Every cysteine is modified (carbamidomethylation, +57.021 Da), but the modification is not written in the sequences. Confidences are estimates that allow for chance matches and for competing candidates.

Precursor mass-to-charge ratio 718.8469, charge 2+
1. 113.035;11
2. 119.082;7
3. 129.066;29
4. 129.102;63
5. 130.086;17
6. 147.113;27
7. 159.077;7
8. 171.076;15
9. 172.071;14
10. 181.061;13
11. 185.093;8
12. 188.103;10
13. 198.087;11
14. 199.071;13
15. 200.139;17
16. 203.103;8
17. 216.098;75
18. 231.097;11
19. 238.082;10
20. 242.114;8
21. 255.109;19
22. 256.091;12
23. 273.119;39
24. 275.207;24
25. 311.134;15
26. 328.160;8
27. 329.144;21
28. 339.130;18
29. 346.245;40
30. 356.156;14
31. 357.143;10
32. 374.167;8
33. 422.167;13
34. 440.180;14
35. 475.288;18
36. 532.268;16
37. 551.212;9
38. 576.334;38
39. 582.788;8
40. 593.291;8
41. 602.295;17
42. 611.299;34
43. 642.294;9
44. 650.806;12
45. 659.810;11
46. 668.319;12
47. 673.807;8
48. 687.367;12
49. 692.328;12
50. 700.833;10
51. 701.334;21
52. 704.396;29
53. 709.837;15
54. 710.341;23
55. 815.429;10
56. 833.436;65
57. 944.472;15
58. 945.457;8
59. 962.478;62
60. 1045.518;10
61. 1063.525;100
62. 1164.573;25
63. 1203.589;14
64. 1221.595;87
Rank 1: TNGTTEEQTEAKK
Match confidence: very high
Next best: nothing close
Precursor error: +0.1 ppm
Explained intensity: 80%
Bond coverage: 12 of 12
Source protein: Cell growth-regulating nucleolar protein (Lyar, Q08288)
Position in protein: 171-183
Precursor neutral mass: 1435.679 Da
Fragment assignments:
ion	m/z
y1	147.113
y2	275.207
y3	346.245
y4	475.288
y5	576.334
y6	704.396
y7	833.436
y8	962.478
y9	1063.525
y9++	532.268
y10	1164.573
y10++	582.788
y11	1221.595
y11++	611.299
y12++	668.319
b2	216.098
b3	273.119
b4	374.167
y1-H2O	129.102
y1-NH3	130.086
y6-NH3	687.367
y7-H2O	815.429
y8-H2O	944.472
y8-NH3	945.457
y9-H2O	1045.518
y11-H2O	1203.589
y11-H2O++	602.295
y12-NH3++	659.810
b2-H2O	198.087
b2-NH3	199.071
b3-H2O	255.109
b3-NH3	256.091
b4-H2O	356.156
b4-NH3	357.143
a2	188.103
p-H2O++	709.837
p-NH3++	710.341
int GT	159.077
int NG	172.071
int TT-H2O	185.093
int AK	200.139
int TT	203.103
int TE	231.097

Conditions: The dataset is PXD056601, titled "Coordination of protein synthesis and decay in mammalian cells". The sample was taken from Mus musculus. Proteins were digested with trypsin. The fragmentation method was HCD, and the measurements were made on Orbitrap Exploris 480.